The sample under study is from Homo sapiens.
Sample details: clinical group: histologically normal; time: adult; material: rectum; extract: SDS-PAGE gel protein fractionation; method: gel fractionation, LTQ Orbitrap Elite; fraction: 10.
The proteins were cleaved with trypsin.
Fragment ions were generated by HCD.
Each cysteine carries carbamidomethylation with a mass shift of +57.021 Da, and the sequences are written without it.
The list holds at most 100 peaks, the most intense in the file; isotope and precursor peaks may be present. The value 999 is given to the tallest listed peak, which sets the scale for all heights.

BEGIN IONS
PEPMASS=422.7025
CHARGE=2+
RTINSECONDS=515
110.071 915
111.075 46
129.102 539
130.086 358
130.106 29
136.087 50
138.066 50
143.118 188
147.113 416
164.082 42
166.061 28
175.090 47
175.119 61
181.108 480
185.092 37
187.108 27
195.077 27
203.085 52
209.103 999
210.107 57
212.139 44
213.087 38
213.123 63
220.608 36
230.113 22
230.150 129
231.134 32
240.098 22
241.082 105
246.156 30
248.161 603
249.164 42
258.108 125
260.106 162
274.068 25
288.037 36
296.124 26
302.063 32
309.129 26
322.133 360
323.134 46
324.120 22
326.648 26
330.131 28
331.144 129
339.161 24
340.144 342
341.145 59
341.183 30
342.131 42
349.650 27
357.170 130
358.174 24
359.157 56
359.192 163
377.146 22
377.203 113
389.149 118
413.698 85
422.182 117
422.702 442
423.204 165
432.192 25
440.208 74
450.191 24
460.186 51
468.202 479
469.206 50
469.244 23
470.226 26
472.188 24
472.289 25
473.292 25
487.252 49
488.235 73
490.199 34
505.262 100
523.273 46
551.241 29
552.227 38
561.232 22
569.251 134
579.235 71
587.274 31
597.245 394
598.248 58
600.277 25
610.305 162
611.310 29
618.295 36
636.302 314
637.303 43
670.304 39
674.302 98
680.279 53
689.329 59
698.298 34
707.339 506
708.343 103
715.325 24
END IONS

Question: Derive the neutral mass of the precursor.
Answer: By the relation M = (m/z − 1.00728) × 2, M is 843.390 Da.

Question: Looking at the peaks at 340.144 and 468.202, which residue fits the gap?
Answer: The difference is 128.058, which corresponds to glutamine (Q), residue mass 128.059.

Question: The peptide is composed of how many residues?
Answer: 7 residues in total.

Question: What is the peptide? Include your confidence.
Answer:
- HAMQETK - near certain

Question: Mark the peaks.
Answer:
  147.113 y1+
  248.161 y2+
  377.203 y3+
  505.262 y4+
  636.302 y5+
  707.339 y6+
  209.103 b2+
  340.144 b3+
  468.202 b4+
  597.245 b5+
  698.298 b6+
  349.650 b6++
  129.102 y1-H2O+
  130.086 y1-NH3+
  230.150 y2-H2O+
  231.134 y2-NH3+
  359.192 y3-H2O+
  487.252 y4-H2O+
  488.235 y4-NH3+
  618.295 y5-H2O+
  689.329 y6-H2O+
  322.133 b3-H2O+
  450.191 b4-H2O+
  579.235 b5-H2O+
  680.279 b6-H2O+
  181.108 a2+
  440.208 a4+
  569.251 a5+
  413.698 p-H2O++
  422.702 p++
  175.090 internal AM-CO
  203.085 internal AM
  230.113 internal QE-CO
  240.098 internal QE-H2O
  258.108 internal QE
  260.106 internal MQ
  331.144 internal AMQ
  341.145 internal QET-H2O
  359.157 internal QET
  389.149 internal MQE
  460.186 internal AMQE
  490.199 internal MQET
  110.071 immonium H
  111.075 immonium H M+1
  130.106 y1-H2O+ M+1
  210.107 b2+ M+1
  249.164 y2+ M+1
  323.134 b3-H2O+ M+1
  423.204 p++ M+1
  469.206 b4+ M+1
  598.248 b5+ M+1
  637.303 y5+ M+1
  708.343 y6+ M+1

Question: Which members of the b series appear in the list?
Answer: b2, b3, b4, b5 and b6.